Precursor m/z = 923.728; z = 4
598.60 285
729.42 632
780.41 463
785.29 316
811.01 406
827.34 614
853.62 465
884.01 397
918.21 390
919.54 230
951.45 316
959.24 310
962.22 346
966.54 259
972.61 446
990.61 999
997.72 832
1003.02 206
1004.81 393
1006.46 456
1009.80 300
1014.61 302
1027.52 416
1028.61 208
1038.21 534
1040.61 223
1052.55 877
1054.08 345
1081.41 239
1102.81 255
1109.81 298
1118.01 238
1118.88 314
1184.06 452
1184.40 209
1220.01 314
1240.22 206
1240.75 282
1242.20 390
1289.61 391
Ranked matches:
1. TVKENASELAAVIMEPFLGAGGVVLPKPGYLEHVR, probability 90%
Modified residues: none
Chemical formula: C168H271N43O48S
Monoisotopic mass: 3690.9807 Da
Bond coverage: 5 of 34
From protein: Pat: predicted phenylalanine aminotransferase (pat, K0NGE6)
Residues: 198-232
Stretches of unproven order: T1-A10, I13-M14, P16-R35
Annotation:
598.60 → y10++ or b12-H2O++
729.42 → b14++
827.34 → y23+++
884.01 → y25+++
919.54 → precursor-H2O++++
972.61 → b18++ or b9+
1054.08 → y20++
1118.01 → y21++
1240.22 → y23++ or b25-H2O++
1289.61 → y24++

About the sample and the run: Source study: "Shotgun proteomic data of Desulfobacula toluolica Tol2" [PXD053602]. Sample source (organism): Desulfobacula toluolica Tol2. The study compares proteomes of the sulfate-reducing bacterium Desulfobacula toluolica Tol2 grown on different organic substrates, as part of a comparative proteogenomic analysis of six Desulfobacteraceae members. Soluble proteins were analysed by gel-free shotgun proteomics for each substrate condition. Conditions of this sample: strain: Tol2; material: cells. Cleavage enzyme: trypsin. The mass spectrometer used for acquisition was Bruker Daltonics amaZon series. Expect fragment mass errors of up to 0.5 m/z.